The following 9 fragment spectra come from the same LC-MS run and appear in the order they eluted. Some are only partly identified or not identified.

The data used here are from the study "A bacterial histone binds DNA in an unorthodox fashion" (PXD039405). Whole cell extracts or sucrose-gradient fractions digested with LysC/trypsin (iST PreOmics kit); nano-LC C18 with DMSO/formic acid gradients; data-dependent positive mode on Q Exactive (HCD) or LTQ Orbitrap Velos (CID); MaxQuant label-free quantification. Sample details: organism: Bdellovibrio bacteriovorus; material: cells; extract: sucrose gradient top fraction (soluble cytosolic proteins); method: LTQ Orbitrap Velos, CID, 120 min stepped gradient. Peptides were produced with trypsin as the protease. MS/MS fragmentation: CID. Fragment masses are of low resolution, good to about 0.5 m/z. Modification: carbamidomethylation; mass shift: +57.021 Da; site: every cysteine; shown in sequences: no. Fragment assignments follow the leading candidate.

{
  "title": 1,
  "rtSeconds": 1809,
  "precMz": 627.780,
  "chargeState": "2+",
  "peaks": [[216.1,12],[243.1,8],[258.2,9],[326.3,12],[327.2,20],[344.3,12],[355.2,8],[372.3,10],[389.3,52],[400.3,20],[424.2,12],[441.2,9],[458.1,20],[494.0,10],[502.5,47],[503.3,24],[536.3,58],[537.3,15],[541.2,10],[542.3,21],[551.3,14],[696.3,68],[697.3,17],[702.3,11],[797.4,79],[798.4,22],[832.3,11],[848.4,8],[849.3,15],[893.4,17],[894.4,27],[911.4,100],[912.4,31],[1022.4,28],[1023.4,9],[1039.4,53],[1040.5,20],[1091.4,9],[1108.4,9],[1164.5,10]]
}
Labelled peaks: no ion series assigned
Peptide: no peptide assigned

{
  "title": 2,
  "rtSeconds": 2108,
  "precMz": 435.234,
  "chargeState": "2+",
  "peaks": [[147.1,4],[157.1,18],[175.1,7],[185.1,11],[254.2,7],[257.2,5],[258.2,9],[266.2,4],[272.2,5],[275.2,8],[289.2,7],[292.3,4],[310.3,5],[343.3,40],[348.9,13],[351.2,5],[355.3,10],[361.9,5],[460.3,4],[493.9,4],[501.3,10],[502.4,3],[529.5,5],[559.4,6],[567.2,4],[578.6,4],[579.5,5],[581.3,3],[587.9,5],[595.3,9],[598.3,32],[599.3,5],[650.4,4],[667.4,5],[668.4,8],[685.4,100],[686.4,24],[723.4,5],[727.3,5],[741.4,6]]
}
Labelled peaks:
147.1: y(1)
275.2: y(2)
598.3: y(4)
685.4: y(5)
343.3: y(5)(2+)
185.1: b(2)
272.2: b(3)
595.3: b(5)
723.4: b(6)
257.2: y(2)-H2O
258.2: y(2)-NH3
581.3: y(4)-NH3
667.4: y(5)-H2O
668.4: y(5)-NH3
254.2: b(3)-H2O
157.1: a(2)
599.3: y(4) 13C
686.4: y(5) 13C
Peptide: ALSWHQK
Confidence in the match: 75%
Could also be: another sequence or form (25%)

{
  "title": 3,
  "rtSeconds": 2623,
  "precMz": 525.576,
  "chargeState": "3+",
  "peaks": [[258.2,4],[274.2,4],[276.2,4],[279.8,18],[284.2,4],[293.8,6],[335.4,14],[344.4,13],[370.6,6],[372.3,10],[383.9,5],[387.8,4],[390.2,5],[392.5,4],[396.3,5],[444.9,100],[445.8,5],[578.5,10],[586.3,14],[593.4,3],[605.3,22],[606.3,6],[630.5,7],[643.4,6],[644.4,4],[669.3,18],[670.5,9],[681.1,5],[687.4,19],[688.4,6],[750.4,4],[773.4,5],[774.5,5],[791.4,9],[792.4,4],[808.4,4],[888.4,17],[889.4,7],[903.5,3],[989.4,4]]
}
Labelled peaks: no ion series assigned
Peptide: no reliable match

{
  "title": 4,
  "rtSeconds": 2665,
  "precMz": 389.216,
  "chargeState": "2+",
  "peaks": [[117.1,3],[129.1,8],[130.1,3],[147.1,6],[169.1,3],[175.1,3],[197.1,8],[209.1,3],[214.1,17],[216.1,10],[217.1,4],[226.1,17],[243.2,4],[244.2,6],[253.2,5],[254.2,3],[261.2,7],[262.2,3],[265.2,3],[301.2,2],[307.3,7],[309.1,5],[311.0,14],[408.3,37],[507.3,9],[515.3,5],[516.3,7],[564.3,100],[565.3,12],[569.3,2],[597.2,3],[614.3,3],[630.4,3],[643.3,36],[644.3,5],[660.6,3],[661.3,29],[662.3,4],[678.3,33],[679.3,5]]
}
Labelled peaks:
147.1: y(1)
408.3: y(3)
507.3: y(4)
564.3: y(5)
678.3: y(6)
214.1: b(2)
129.1: y(1)-H2O
661.3: y(6)-NH3
197.1: b(2)-NH3
253.2: b(3)-H2O
614.3: b(6)-NH3
565.3: y(5) 13C
662.3: y(6)-NH3 13C
679.3: y(6) 13C
Peptide: VNGVNFK
Confidence in the match: 85%
Could also be: another sequence or form (15%)
PTMs: none | Formula: C35H56N10O10 | Taxon: Bdellovibrio bacteriovorus

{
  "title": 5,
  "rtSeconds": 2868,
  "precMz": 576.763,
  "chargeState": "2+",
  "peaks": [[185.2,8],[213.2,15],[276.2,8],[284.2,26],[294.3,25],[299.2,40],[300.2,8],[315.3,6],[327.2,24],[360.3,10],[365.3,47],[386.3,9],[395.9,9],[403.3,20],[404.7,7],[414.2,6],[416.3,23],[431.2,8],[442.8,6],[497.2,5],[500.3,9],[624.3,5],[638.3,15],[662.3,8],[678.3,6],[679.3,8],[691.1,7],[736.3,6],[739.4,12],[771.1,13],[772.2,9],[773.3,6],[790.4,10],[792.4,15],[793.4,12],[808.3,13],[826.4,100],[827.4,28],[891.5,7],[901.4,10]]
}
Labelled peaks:
284.2: y(4)(2+)
638.3: y(5)
739.4: y(6)
826.4: y(7)
327.2: b(2)
414.2: b(3)
808.3: y(7)-H2O
404.7: y(7)-H2O(2+)
497.2: b(4)-H2O
299.2: a(2)
386.3: a(3)
827.4: y(7) 13C
Peptide: YYSTAEQYK
Confidence in the match: 80%
Could also be: another sequence or form (20%)

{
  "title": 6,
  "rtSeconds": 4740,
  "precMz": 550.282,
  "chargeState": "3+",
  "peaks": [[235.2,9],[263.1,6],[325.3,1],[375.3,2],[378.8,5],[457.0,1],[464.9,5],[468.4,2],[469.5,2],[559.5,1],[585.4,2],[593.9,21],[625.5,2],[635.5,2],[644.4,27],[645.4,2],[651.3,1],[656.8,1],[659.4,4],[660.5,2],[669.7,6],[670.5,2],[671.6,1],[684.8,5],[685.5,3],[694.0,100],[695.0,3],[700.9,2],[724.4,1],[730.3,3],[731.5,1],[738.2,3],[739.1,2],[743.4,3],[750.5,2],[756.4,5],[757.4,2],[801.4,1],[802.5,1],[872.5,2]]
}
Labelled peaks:
593.9: y(11)(2+)
644.4: y(12)(2+)
694.0: y(13)(2+)
263.1: b(2)
635.5: y(12)-H2O(2+)
235.2: a(2)
Peptide: YVVTPNGLATHYADK
Confidence in the match: 90%
PTMs: none | Formula: C75H113N19O23 | Taxon: Bdellovibrio bacteriovorus

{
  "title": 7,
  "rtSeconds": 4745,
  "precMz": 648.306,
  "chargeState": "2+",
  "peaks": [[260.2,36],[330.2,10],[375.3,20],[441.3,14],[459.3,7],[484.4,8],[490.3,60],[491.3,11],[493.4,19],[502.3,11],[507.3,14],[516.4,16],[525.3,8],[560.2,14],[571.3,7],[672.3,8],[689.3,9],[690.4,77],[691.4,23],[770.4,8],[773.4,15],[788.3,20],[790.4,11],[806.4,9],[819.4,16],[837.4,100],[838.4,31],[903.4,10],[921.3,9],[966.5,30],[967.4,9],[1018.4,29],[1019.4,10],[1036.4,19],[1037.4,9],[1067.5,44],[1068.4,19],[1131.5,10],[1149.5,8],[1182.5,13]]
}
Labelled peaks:
260.2: y(2)
375.3: y(3)
490.3: y(4)
690.4: y(6)
837.4: y(7)
966.5: y(8)
1067.5: y(9)
1182.5: y(10)
330.2: b(3)
459.3: b(4)
806.4: b(7)
921.3: b(8)
1036.4: b(9)
1149.5: b(10)
571.3: y(5)-H2O
819.4: y(7)-H2O
525.3: y(9)-H2O(2+)
441.3: b(4)-H2O
689.3: b(6)-H2O
788.3: b(7)-H2O
903.4: b(8)-H2O
1018.4: b(9)-H2O
1131.5: b(10)-H2O
491.3: y(4) 13C
691.4: y(6) 13C
838.4: y(7) 13C
967.4: y(8) 13C
1019.4: b(9)-H2O 13C
1037.4: b(9) 13C
1068.4: y(9) 13C
Peptide: LDTEM[Oxidation]TVDDLK
Confidence in the match: 99%
PTMs: oxidation on M5 | Formula: C53H90N12O23S | Taxon: Bdellovibrio bacteriovorus

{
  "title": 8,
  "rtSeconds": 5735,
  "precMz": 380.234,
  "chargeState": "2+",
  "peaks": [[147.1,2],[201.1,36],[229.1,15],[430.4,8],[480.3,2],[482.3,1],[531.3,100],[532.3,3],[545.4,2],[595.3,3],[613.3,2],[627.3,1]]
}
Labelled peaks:
147.1: y(1)
430.4: y(4)
531.3: y(5)
229.1: b(2)
613.3: b(6)
482.3: b(5)-H2O
595.3: b(6)-H2O
201.1: a(2)
532.3: y(5) 13C
Peptide: DITGLIK
Confidence in the match: 80%
Could also be: another sequence or form (20%)

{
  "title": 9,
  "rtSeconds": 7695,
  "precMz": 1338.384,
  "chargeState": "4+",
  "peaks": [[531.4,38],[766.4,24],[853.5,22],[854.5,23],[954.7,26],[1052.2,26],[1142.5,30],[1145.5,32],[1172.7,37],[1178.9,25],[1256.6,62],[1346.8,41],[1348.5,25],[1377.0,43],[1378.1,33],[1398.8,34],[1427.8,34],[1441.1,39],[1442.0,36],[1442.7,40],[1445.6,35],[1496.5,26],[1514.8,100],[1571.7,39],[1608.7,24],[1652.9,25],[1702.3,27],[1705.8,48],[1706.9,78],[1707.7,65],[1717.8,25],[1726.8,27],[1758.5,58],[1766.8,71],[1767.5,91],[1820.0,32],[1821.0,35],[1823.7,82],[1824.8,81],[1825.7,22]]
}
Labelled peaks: no ion series assigned
Peptide: unassigned